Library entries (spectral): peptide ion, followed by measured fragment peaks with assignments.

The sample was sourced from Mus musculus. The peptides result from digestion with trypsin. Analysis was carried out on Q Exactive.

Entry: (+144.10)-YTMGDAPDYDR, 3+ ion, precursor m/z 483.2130
[
(110.071,17)
(136.076,29) = imm(Y)
(145.108,46) = intact tag
(158.092,15) = y1-NH3
(175.119,91) = y1
(185.092,14) = internal-PD-CO
(213.087,23) = internal-PD
(251.102,15) = internal-DY-CO
(255.145,17)
(262.151,41)
(273.119,15) = y2-NH3
(279.097,8) = internal-DY
(280.178,8) = a1
(290.146,9) = y2
(291.215,19)
(308.173,29) = b1
(333.148,33) = y5²⁺
(348.236,14)
(391.210,8) = b2-H2O
(409.220,34) = b2
(436.182,8) = y3-NH3
(447.306,8)
(452.242,16)
(453.209,93) = y3
(512.266,9) = a3
(518.342,12)
(540.261,15) = b3
(568.236,100) = y4
(573.299,8)
(594.307,13)
(597.283,22) = b4
(642.338,11)
(665.289,69) = y5
(673.397,10)
(706.394,9)
(707.391,30)
(712.310,94) = b5
(759.378,23)
(820.475,41)
(821.492,24)
]
Match confidence: 0.99